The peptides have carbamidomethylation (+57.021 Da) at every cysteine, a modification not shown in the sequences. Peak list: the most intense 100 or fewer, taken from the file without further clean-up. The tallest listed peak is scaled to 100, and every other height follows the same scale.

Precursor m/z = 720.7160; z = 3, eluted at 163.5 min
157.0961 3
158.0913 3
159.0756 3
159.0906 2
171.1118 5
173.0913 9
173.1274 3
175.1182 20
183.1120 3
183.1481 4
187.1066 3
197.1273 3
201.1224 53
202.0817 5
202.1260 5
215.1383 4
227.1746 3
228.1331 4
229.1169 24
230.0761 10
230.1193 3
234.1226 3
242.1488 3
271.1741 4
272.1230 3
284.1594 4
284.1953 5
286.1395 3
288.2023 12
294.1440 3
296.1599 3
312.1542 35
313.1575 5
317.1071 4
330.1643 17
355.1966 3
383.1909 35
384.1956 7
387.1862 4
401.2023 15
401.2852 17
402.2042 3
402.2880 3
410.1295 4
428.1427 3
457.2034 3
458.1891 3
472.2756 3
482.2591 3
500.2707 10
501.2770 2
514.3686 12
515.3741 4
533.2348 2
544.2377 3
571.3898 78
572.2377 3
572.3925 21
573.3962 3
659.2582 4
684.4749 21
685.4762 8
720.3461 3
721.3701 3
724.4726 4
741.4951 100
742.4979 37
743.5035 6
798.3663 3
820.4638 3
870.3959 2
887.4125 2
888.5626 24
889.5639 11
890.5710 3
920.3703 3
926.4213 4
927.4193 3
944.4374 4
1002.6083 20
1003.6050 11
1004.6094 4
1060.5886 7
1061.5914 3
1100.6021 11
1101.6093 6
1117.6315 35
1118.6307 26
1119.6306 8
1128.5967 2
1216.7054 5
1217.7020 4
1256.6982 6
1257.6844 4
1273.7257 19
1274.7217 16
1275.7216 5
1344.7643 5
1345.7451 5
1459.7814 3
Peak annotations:
mz,ion
175.1182,y1 +R
288.2023,y2 +L
401.2852,y3 +L
514.3686,y4 +L
571.3898,y5 +G
684.4749,y6 +L
741.4951,y7 +G
888.5626,y8 +F
1002.6083,y9 +N
1117.6315,y10 +D
1216.7054,y11 +V
1273.7257,y12 +G
1344.7643,y13 +A
1459.7814,y14 +N[Deamidated]
229.1169,b2 +DL
330.1643,b3 +T
401.2023,b4 +A
500.2707,b5 +V
887.4125,b9
944.4374,b10 +G
158.0913,y1-NH3
271.1741,y2-NH3
724.4726,y7-NH3
1100.6021,y10-NH3
1256.6982,y12-NH3
312.1542,b3-H2O
383.1909,b4-H2O
482.2591,b5-H2O
798.3663,b8-H2O
926.4213,b10-H2O
201.1224,a2
472.2756,a5
157.0961,internal-GV
171.1118,internal-AV
173.0913,internal-TA
187.1066,internal-VS
197.1273,internal-LT-H2O
202.0817,internal-SN
215.1383,internal-LT
227.1746,internal-LL
228.1331,internal-AGV
230.0761,internal-NN[Deamidated]
272.1230,internal-GVD
284.1953,internal-LGL
317.1071,internal-SNN[Deamidated]
202.1260,a2 13C
230.1193,b2 13C
313.1575,b3-H2O 13C
384.1956,b4-H2O 13C
402.2042,b4 13C
402.2880,y3 13C
501.2770,b5 13C
515.3741,y4 13C
572.3925,y5 13C
573.3962,y5 13C2
685.4762,y6 13C
742.4979,y7 13C
743.5035,y7 13C2
889.5639,y8 13C
890.5710,y8 13C2
927.4193,b10-H2O 13C
1003.6050,y9 13C
1004.6094,y9 13C2
1101.6093,y10-NH3 13C
1118.6307,y10 13C
1119.6306,y10 13C2
1217.7020,y11 13C
1274.7217,y12 13C
1275.7216,y12 13C2
Rank 1: DLTAVSNN[Deamidated]AGVDNFGLGLLLR (55%); DLTAVSN[Deamidated]NAGVDNFGLGLLLR (40%)
Positional isomers that this scan does not fully resolve.
Protein's organism: Mus musculus

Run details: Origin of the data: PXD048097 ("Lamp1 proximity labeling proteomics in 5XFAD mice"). Species of origin: Mus musculus. The sample: treatment: proximity labeling with Lamp1 bait. enzyme=trypsin. Spectra from Q Exactive, fragmentation method HCD.